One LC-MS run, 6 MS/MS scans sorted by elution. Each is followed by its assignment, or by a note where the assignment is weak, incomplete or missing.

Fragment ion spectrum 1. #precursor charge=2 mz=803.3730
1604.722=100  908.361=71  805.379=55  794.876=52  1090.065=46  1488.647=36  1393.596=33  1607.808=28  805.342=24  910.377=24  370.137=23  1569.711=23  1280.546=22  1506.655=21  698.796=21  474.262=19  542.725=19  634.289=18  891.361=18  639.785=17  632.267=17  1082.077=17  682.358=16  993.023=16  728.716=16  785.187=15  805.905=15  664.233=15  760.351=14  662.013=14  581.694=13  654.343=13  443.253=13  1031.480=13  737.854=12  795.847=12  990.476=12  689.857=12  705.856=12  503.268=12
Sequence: VINSGQVC[+57.0215]NC[+57.0215]AERV
Chance of being right: 0.80
Not ruled out: none of these, 0.20
Ions assigned:
1604.722=100(unassigned)  908.361=71(y7)  805.379=55(unassigned)  794.876=52(unassigned)  1090.065=46(unassigned)  1488.647=36(b13)  1393.596=33(unassigned)  1607.808=28(unassigned)  805.342=24(unassigned)  910.377=24(unassigned)  370.137=23(unassigned)  1569.711=23(unassigned)  1280.546=22(unassigned)  1506.655=21(y13)  698.796=21(unassigned)  474.262=19(y4)  542.725=19(unassigned)  634.289=18(y5)  891.361=18(unassigned)  639.785=17(unassigned)  632.267=17(unassigned)  1082.077=17(unassigned)  682.358=16(unassigned)  993.023=16(unassigned)  728.716=16(unassigned)  785.187=15(unassigned)  805.905=15(unassigned)  664.233=15(unassigned)  760.351=14(unassigned)  662.013=14(unassigned)  581.694=13(unassigned)  654.343=13(unassigned)  443.253=13(unassigned)  1031.480=13(unassigned)  737.854=12(unassigned)  795.847=12(unassigned)  990.476=12(unassigned)  689.857=12(unassigned)  705.856=12(unassigned)  503.268=12(unassigned)

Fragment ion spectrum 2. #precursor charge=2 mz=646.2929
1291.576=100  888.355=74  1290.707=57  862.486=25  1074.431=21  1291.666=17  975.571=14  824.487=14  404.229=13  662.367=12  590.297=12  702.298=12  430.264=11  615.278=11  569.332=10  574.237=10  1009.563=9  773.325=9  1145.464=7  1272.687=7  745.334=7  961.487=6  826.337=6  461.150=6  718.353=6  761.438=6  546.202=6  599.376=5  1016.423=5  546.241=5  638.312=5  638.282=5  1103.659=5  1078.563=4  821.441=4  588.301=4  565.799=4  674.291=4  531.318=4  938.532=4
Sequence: MAE[-18.0106]M[+15.9949]IQADWAK
Chance of being right: 0.60
Not ruled out: M[+15.9949]AE[-18.0106]MIQADWAK, 0.25; none of these, 0.15
The doubt is over which residue is modified.
Ions assigned for the first candidate:
1291.576=100(precursor)  888.355=74(b8)  1290.707=57(unassigned)  862.486=25(unassigned)  1074.431=21(b9)  1291.666=17(unassigned)  975.571=14(unassigned)  824.487=14(unassigned)  404.229=13(y3)  662.367=12(unassigned)  590.297=12(y5)  702.298=12(b6)  430.264=11(unassigned)  615.278=11(unassigned)  569.332=10(unassigned)  574.237=10(b5)  1009.563=9(unassigned)  773.325=9(b7)  1145.464=7(b10)  1272.687=7(unassigned)  745.334=7(a7)  961.487=6(unassigned)  826.337=6(unassigned)  461.150=6(b4)  718.353=6(y6)  761.438=6(unassigned)  546.202=6(unassigned)  599.376=5(unassigned)  1016.423=5(unassigned)  546.241=5(a5)  638.312=5(unassigned)  638.282=5(unassigned)  1103.659=5(unassigned)  1078.563=4(unassigned)  821.441=4(unassigned)  588.301=4(unassigned)  565.799=4(unassigned)  674.291=4(unassigned)  531.318=4(unassigned)  938.532=4(unassigned)

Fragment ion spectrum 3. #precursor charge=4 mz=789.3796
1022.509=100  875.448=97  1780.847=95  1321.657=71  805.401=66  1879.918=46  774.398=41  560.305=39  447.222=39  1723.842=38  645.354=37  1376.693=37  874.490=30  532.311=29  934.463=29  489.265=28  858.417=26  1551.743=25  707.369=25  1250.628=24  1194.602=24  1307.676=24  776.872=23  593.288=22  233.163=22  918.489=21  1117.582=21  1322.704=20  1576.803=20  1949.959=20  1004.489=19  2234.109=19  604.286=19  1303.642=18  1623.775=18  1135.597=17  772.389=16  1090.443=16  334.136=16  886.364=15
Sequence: no peptide assigned

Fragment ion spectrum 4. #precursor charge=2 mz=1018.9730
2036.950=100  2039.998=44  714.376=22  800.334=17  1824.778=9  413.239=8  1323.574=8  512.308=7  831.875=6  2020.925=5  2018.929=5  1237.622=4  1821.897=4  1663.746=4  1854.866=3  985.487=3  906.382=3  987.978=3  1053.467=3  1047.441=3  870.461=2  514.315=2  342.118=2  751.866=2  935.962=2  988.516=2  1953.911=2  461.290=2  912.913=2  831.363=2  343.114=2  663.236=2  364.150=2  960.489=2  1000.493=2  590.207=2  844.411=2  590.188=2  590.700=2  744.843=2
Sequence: ILDAVPAGHDFTPLM[+15.9949]TC[+57.0215]Y
Chance of being right: 0.85
Not ruled out: none of these, 0.15
Precursor error: -3.4 ppm
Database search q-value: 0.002
Ions assigned:
2036.950=100(precursor)  2039.998=44(unassigned)  714.376=22(unassigned)  800.334=17(y6)  1824.778=9(unassigned)  413.239=8(b4)  1323.574=8(unassigned)  512.308=7(b5)  831.875=6(unassigned)  2020.925=5(unassigned)  2018.929=5(unassigned)  1237.622=4(b12)  1821.897=4(unassigned)  1663.746=4(unassigned)  1854.866=3(unassigned)  985.487=3(unassigned)  906.382=3(unassigned)  987.978=3(unassigned)  1053.467=3(unassigned)  1047.441=3(unassigned)  870.461=2(unassigned)  514.315=2(unassigned)  342.118=2(unassigned)  751.866=2(unassigned)  935.962=2(unassigned)  988.516=2(unassigned)  1953.911=2(unassigned)  461.290=2(unassigned)  912.913=2(unassigned)  831.363=2(unassigned)  343.114=2(unassigned)  663.236=2(unassigned)  364.150=2(unassigned)  960.489=2(unassigned)  1000.493=2(unassigned)  590.207=2(unassigned)  844.411=2(unassigned)  590.188=2(y4)  590.700=2(unassigned)  744.843=2(unassigned)

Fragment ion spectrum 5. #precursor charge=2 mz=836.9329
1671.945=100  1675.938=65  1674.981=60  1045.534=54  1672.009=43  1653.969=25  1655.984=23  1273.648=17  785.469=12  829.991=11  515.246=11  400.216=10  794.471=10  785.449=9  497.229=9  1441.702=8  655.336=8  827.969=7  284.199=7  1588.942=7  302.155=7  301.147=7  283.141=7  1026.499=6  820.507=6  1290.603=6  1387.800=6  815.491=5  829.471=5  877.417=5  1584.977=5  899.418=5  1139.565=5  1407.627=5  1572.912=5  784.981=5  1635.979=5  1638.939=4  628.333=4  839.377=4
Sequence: ALVVDDEFHLIGMIT
Chance of being right: 0.75
Not ruled out: none of these, 0.25
Ions assigned:
1671.945=100(unassigned)  1675.938=65(unassigned)  1674.981=60(unassigned)  1045.534=54(unassigned)  1672.009=43(unassigned)  1653.969=25(unassigned)  1655.984=23(unassigned)  1273.648=17(unassigned)  785.469=12(unassigned)  829.991=11(unassigned)  515.246=11(unassigned)  400.216=10(unassigned)  794.471=10(unassigned)  785.449=9(unassigned)  497.229=9(unassigned)  1441.702=8(unassigned)  655.336=8(b12++)  827.969=7(unassigned)  284.199=7(b3)  1588.942=7(unassigned)  302.155=7(unassigned)  301.147=7(unassigned)  283.141=7(unassigned)  1026.499=6(b9)  820.507=6(unassigned)  1290.603=6(y11)  1387.800=6(unassigned)  815.491=5(unassigned)  829.471=5(unassigned)  877.417=5(unassigned)  1584.977=5(unassigned)  899.418=5(unassigned)  1139.565=5(b10)  1407.627=5(unassigned)  1572.912=5(unassigned)  784.981=5(unassigned)  1635.979=5(unassigned)  1638.939=4(unassigned)  628.333=4(unassigned)  839.377=4(unassigned)

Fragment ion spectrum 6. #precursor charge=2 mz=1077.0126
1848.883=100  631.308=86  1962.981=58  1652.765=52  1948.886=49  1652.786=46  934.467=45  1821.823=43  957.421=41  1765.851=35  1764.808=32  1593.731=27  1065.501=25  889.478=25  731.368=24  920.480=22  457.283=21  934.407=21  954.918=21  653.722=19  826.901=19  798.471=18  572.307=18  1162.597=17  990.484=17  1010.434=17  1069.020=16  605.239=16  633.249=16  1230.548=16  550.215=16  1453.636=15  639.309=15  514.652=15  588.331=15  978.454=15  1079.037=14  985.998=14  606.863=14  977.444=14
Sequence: SDLMGEQTILC[+57.0215]GM[+15.9949]LQAGSLL
Chance of being right: 0.65
Not ruled out: none of these, 0.35
Ions assigned:
1848.883=100(unassigned)  631.308=86(unassigned)  1962.981=58(unassigned)  1652.765=52(unassigned)  1948.886=49(unassigned)  1652.786=46(unassigned)  934.467=45(unassigned)  1821.823=43(b17)  957.421=41(b9-H2O)  1765.851=35(unassigned)  1764.808=32(b16)  1593.731=27(unassigned)  1065.501=25(y10)  889.478=25(unassigned)  731.368=24(unassigned)  920.480=22(unassigned)  457.283=21(unassigned)  934.407=21(unassigned)  954.918=21(unassigned)  653.722=19(unassigned)  826.901=19(unassigned)  798.471=18(unassigned)  572.307=18(unassigned)  1162.597=17(unassigned)  990.484=17(unassigned)  1010.434=17(unassigned)  1069.020=16(unassigned)  605.239=16(unassigned)  633.249=16(b6)  1230.548=16(b11-H2O)  550.215=16(unassigned)  1453.636=15(unassigned)  639.309=15(unassigned)  514.652=15(unassigned)  588.331=15(y6)  978.454=15(unassigned)  1079.037=14(unassigned)  985.998=14(unassigned)  606.863=14(unassigned)  977.444=14(unassigned)

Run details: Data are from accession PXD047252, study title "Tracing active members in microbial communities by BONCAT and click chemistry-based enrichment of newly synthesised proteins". The study's record names Saccharomyces cerevisiae and Escherichia coli str. K-12 substr. W3110. The study develops a workflow to enrich newly synthesised proteins labelled by BONCAT (azidohomoalanine) using click chemistry and streptavidin affinity capture for metaproteomics. It was tested on a mixture of AHA-labelled E. coli shifted from glucose to lactose and unlabelled yeast. It was then applied to a laboratory biogas reactor community shifted from glucose to ethanol. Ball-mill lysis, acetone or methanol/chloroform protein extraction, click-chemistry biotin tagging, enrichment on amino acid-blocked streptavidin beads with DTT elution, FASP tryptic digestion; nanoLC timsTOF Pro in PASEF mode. Recorded for this sample: extract: newly synthesised protein eluate (amino acid-blocked streptavidin beads). Digested with trypsin. Measurements were performed with Bruker Daltonics timsTOF series as the instrument.